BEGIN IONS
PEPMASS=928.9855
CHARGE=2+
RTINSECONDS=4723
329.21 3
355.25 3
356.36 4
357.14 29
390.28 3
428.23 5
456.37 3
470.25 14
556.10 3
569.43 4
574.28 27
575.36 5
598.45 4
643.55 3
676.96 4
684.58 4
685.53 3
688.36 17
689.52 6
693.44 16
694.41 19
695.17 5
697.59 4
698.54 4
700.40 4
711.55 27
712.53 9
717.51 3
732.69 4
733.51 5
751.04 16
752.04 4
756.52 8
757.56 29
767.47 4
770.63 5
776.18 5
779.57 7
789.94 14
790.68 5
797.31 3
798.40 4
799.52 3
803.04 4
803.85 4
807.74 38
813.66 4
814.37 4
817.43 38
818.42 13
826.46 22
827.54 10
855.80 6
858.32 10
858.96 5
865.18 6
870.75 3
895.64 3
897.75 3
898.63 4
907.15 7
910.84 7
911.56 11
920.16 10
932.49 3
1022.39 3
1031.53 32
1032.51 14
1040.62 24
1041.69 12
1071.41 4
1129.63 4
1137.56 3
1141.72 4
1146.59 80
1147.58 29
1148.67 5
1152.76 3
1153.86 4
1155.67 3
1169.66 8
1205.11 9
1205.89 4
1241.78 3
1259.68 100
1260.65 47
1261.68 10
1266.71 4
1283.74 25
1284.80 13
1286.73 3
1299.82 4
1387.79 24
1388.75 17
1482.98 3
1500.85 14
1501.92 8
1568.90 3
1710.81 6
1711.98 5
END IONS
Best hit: (cam)-ADILKLDVDENPSTAAK
Estimated confidence: very likely
Chemical formula: C79H133N21O30
Precursor mass error: +2.0 ppm
Share of listed intensity explained: 72%
Measured neutral mass: 1855.956 Da
Order not fixed by the main ion series: P12-S13
Annotation: 1259.68: y12+; 1146.59: y11+; 1260.65: y12+ iso1; 807.74: y15++; 817.43: y8+; 1031.53: y10+; 1147.58: y11+ iso1; 357.14: b3+; 711.55: b6+; 574.28: y6+; 1283.74: b11+; 1040.62: b9+; 1387.79: y13+; 826.46: b7+; 694.41: b6-NH3+; 688.36: y7+; 1388.75: y13+ iso1; 693.44: b6-H2O+; 751.04: y14++; 1500.85: y14+; 470.25: b4+; 1032.51: y10+ iso1; 1284.80: b11+ iso1; 818.42: y8+ iso1; 1041.69: b9+ iso1; 827.54: b7+ iso1; 920.16: precursor-H2O++; 712.53: b6+ iso1; 1501.92: y14+ iso1; 1169.66: b10+; 1710.81: b16+; 689.52: y7+ iso1; 865.18: y16++; 575.36: y6+ iso1; 1266.71: b11-NH3+; 1129.63: y11-NH3+; 598.45: b5+; 390.28: y4+; 329.21: a3+; 932.49: y9+; 1568.90: b14+

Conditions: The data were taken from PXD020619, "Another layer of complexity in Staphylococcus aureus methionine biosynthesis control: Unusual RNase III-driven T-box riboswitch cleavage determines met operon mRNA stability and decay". The sample was prepared from Staphylococcus aureus subsp. aureus str. Newman. Experimental condition: strain: Newman; material: cells; medium: chemically defined medium without methionine; treatment: methionine addition after methionine deprivation; dose: 10 mM methionine; time: 240 min after methionine addition; method: Orbitrap Elite, label-free. The protease here was trypsin. Fragmentation technique: CID. Fragment masses are of low resolution, good to about 0.5 m/z.